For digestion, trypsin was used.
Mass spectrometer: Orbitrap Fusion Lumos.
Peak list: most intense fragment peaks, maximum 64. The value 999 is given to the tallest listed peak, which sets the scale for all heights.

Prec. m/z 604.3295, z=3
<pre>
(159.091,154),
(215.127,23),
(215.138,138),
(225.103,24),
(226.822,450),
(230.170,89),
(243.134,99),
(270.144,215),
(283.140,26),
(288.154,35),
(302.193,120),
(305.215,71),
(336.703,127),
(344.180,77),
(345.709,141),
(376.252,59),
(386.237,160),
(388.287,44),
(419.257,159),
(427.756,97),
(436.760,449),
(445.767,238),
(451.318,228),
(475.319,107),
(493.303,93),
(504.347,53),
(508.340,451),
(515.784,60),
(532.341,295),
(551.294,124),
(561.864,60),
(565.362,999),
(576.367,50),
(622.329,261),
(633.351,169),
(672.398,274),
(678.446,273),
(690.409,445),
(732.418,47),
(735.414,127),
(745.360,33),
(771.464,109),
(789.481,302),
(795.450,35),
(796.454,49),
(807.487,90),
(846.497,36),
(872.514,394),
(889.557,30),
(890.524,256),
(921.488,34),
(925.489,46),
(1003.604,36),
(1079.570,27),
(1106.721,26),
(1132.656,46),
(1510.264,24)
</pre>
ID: [TMTpro]-NVDVGTWIAGVGYR - 90%
PTMs: a TMTpro tag on the N-terminus | Share of listed intensity explained: 14% | Bond coverage: 7 of 13 | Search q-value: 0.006 | Precursor neutral mass: 1809.967 Da | Order not fixed by the main ion series: V2-D3, G5-T6, G10-R14
Assignments:
y6 622.329
b3 633.351
b1 419.257
imm(W) 159.091
y7 735.414
y5 551.294
cleaved tag 305.215
b4 732.418
y8 921.488
y10 1079.570
Apparently also in the isolation window: [TMTpro]-NLASVTLELGGK[TMTpro] (3+, m/z 604.04): y1 451.318, y2 508.340, b2 532.341, y3 565.362, y4 678.446, b4 690.409, b5 789.481, y5 807.487, b6 890.524, b7 1003.604, b8 1132.656